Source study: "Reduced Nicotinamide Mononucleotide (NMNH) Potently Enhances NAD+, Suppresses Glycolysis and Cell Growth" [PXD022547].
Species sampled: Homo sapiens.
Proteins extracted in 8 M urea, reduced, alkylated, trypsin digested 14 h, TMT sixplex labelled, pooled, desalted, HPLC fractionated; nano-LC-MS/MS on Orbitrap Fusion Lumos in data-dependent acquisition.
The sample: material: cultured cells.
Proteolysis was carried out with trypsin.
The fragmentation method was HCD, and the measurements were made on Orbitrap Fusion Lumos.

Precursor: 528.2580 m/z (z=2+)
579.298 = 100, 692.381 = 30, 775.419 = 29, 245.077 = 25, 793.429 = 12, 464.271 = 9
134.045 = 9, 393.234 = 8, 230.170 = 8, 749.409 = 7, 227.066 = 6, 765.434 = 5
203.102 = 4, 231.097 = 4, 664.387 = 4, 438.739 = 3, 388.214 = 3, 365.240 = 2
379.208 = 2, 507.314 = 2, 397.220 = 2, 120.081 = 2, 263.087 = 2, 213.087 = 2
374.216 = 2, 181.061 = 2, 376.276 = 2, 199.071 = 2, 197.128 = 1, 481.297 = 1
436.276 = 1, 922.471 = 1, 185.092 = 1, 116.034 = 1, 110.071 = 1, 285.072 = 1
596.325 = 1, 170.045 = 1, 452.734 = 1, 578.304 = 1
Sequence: (+229.16)-YADLTED
Reliability: very strong
Mods: a TMT 6/10/11-plex tag on the N-terminus
Chemical formula: C43[13C]4H71N8[15N]O18
Share of listed intensity explained: 86%
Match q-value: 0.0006
Specificity: one end was not made by the enzyme
Order not fixed by the main ion series: none
Assigned peaks:
- 579.30: b3
- 692.38: b4
- 775.42: b5-H2O
- 245.08: y2-H2O
- 793.43: b5
- 464.27: b2
- 134.05: y1
- 393.23: b1
- 230.17: whole tag
- 765.43: a5
- 203.10: int(TE-CO)
- 231.10: int(TE)
- 664.39: a4
- 365.24: a1
- 263.09: y2
- 213.09: int(TE-H2O)
- 436.28: a2
- 922.47: b6
- 116.03: y1-H2O